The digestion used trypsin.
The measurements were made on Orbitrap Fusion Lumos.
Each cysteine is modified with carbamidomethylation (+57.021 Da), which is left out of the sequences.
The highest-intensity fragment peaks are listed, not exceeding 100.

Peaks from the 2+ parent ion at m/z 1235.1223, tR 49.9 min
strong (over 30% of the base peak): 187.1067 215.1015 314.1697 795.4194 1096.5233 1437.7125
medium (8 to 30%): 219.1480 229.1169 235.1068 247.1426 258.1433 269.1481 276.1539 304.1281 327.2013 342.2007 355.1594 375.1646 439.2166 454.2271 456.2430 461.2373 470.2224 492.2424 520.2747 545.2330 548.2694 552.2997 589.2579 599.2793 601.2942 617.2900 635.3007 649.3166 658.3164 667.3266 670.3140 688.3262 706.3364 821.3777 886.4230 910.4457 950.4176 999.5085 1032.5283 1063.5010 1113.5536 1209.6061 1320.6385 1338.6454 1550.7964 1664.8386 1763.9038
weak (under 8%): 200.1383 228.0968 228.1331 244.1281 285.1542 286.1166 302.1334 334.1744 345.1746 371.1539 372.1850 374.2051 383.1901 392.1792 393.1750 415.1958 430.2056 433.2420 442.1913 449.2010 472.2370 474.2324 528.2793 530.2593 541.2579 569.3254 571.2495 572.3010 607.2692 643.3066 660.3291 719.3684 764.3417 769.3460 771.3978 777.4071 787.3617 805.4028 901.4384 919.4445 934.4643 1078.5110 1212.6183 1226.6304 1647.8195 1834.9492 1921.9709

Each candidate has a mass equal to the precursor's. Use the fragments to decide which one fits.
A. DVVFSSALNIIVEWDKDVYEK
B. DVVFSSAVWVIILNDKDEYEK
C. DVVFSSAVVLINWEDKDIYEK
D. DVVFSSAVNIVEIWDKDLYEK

Choice D, DVVFSSAVNIVEIWDKDLYEK. Matches among the b and y ions: 11 for A, 13 for B, 18 for C and 25 for D.

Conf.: 0.99
Ion assignments: 276.1539 [y2]; 439.2166 [y3]; 552.2997 [y4]; 667.3266 [y5]; 795.4194 [y6]; 910.4457 [y7]; 1096.5233 [y8]; 1209.6061 [y9]; 1338.6454 [y10]; 1437.7125 [y11]; 719.3684 [y11++]; 1550.7964 [y12]; 1664.8386 [y13]; 1763.9038 [y14]; 1834.9492 [y15]; 1921.9709 [y16]; 215.1015 [b2]; 314.1697 [b3]; 461.2373 [b4]; 548.2694 [b5]; 635.3007 [b6]; 706.3364 [b7]; 805.4028 [b8]; 919.4445 [b9]; 1032.5283 [b10]; 258.1433 [y2-H2O]; 649.3166 [y5-H2O]; 777.4071 [y6-H2O]; 1078.5110 [y8-H2O]; 1320.6385 [y10-H2O]; 1647.8195 [y13-NH3]; 530.2593 [b5-H2O]; 617.2900 [b6-H2O]; 688.3262 [b7-H2O]; 901.4384 [b9-H2O]; 187.1067 [a2]; 433.2420 [a4]; 520.2747 [a5]; 200.1383 [internal NI-CO]; 219.1480 [internal VF-CO]; 228.1331 [internal NI]; 229.1169 [internal VE]; 235.1068 [internal FS]; 244.1281 [internal DK]; 247.1426 [internal VF]; 285.1542 [internal AVN]; 327.2013 [internal VNI]; 334.1744 [internal VFS]; 342.2007 [internal IVE]; 345.1746 [internal SSAV]; 372.1850 [internal SAVN]; 392.1792 [internal DLY]; 393.1750 [internal FSSA]; 415.1958 [internal IWD]; 430.2056 [internal WDK]; 456.2430 [internal NIVE]; 472.2370 [internal DKDL]; 528.2793 [internal VEIW]; 545.2330 [internal WDKD]